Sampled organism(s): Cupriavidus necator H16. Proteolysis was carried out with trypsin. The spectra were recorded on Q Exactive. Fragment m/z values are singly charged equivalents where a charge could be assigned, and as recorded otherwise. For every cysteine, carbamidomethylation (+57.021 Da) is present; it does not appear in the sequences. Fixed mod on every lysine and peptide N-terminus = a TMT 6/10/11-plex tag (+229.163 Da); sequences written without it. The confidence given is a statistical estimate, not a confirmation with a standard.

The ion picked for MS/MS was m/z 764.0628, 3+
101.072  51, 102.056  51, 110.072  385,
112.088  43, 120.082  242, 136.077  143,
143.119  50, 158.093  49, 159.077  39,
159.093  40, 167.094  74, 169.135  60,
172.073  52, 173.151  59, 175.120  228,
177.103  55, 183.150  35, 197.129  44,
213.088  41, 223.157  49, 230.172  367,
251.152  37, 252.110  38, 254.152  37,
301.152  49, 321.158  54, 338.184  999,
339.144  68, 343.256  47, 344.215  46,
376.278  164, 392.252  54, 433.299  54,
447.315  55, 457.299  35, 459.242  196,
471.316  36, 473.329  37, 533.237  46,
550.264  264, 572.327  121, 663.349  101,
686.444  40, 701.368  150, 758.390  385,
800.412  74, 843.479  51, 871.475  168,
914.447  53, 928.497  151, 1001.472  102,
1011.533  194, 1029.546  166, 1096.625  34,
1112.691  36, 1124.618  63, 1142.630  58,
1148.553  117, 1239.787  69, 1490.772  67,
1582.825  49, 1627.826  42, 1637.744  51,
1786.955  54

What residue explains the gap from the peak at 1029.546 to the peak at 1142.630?
Measured gap 113.084 versus residue mass 113.084: a match to leucine or isoleucine (L/I).

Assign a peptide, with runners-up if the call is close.
  NDIEGLGTLFSNHIPDYR (prob. 99%)

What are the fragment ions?
102.056 immonium E
110.072 immonium H
112.088 immonium R-NH3
120.082 immonium F
136.077 immonium Y
158.093 y1-NH3
159.077 GT internal
175.120 y1
213.088 PD internal
223.157 HI-CO internal
230.172 intact tag
251.152 HI internal
252.110 NH internal
321.158 y2-NH3
338.184 y2
339.144 SNH internal
344.215 b1
459.242 b2
533.237 y4-NH3
550.264 y4
572.327 b3
663.349 y5
701.368 b4
758.390 b5
800.412 y6
843.479 a6
871.475 b6
914.447 y7
928.497 b7
1011.533 b8-H2O
1029.546 b8
1124.618 b9-H2O
1142.630 b9
1148.553 y9
1490.772 b12
1627.826 b13